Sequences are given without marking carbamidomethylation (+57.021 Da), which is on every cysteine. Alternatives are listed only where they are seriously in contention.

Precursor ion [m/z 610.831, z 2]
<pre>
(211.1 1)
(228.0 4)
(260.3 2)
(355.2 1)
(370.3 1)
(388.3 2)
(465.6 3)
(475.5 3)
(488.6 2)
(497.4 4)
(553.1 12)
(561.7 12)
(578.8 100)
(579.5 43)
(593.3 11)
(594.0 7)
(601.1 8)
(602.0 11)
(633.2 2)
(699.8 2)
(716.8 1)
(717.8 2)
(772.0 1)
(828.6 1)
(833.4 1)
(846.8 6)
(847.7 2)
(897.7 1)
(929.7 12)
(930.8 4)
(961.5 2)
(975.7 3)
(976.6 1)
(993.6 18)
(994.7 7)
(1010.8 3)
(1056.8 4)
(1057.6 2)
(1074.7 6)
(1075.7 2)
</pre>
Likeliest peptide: VQM(+15.99)EELSKLK (prob. 99%)
Modified residues: oxidation on M3
Backbone bonds with an ion: 7 of 9
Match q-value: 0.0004
Protein: Plectin (PLEC, Q15149)
Position in protein: 2372-2381
Protein's organism: Homo sapiens
Residues the ladder does not order: E5-L6, S7-K8
Fragment assignments:
| m/z | ion |
|---|---|
| 260.3 | y2 |
| 475.5 | y4 |
| 497.4 | y8++ |
| 561.7 | y9++ |
| 602.0 | precursor-H2O++ |
| 717.8 | y6 |
| 828.6 | y7-H2O |
| 846.8 | y7 |
| 847.7 | y7 13C |
| 975.7 | y8-H2O |
| 993.6 | y8 |
| 994.7 | y8 13C |
| 1056.8 | b9-H2O |
| 1074.7 | b9 |
| 1075.7 | b9 13C |

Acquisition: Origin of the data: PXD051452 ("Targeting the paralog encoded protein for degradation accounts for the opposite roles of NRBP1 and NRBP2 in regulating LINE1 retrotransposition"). Sample from Homo sapiens. Sample conditions: strain: MCF-7; material: cells; extract: immunoprecipitate, in-gel trypsin digest. Cleaved with trypsin. Fragment masses are of low resolution, good to about 0.5 m/z.